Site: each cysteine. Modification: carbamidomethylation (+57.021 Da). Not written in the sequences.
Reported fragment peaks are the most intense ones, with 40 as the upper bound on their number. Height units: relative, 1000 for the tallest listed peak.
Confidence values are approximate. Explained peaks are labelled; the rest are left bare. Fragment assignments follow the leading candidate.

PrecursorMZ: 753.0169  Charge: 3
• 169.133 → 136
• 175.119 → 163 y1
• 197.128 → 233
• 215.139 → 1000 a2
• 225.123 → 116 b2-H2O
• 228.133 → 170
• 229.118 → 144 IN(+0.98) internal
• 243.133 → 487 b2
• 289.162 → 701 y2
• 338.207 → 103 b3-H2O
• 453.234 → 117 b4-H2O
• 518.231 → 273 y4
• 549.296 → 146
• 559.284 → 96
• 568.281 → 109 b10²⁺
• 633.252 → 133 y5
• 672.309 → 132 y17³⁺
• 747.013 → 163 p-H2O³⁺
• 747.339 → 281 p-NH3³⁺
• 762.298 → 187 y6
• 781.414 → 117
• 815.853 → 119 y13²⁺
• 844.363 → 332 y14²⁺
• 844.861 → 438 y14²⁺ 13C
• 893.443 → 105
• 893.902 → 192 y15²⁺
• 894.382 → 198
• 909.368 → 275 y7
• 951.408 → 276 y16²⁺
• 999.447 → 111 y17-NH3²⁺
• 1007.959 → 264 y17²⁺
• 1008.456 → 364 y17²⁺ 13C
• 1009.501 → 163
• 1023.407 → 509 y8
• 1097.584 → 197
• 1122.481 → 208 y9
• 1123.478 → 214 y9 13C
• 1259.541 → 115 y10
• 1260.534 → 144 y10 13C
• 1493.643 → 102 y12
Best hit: EIIN(+0.98)VGHSFHVNFEDNDNR, 0.99
Modifications: deamidation on N4 | Intensity explained: 83% | Bond coverage: 15 of 18 | From protein: Carbonic anhydrase 1 (CA1, P00915) | Protein positions: 59-77 | Species: Homo sapiens | Neutral mass: 2256.029 Da

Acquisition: The origin of the sample is Homo sapiens. Nuclear extracts pulled down with allele-specific DNA baits, dimethyl labelled or label-free, digested; nanoLC-MS/MS on Q Exactive. Nuclear proteome by FASP and strong anion exchange fractionation, 4 h gradient. Experimental condition: strain: LoVo. Peptides were produced with trypsin as the protease. Tandem mass spectra were obtained by HCD.